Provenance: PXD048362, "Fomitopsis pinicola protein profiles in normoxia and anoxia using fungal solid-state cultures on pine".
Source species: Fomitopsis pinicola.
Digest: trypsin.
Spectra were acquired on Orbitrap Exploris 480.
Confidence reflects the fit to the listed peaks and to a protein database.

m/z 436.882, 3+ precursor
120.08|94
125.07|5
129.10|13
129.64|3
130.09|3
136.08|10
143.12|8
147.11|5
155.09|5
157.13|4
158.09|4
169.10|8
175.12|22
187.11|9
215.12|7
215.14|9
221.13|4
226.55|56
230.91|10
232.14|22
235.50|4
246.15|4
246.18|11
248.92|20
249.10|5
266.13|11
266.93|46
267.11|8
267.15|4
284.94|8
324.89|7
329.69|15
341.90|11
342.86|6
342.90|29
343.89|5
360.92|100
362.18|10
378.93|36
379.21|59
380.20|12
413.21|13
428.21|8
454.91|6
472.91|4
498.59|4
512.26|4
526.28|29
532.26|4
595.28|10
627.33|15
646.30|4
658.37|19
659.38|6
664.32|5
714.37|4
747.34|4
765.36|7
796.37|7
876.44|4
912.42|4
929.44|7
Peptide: LEHQSSTFFGR, confident, 99%
PTMs: none
Calculated mass: 1307.6258 Da
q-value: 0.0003
From protein: Dolichyl-diphosphooligosaccharide--protein glycosyltransferase subunit 1 (FOMPIDRAFT_1022267, S8FR41)
Observed mass: 1307.624 Da
Annotation: [(175.12, "y1"), (232.14, "y2"), (379.21, "y3"), (526.28, "y4"), (627.33, "y5"), (714.37, "y6"), (929.44, "y8"), (595.28, "b5"), (158.09, "y1-NH3"), (215.12, "y2-NH3"), (362.18, "b3-H2O"), (765.36, "b7-H2O"), (912.42, "b8-H2O"), (215.14, "a2"), (120.08, "Imm-F")]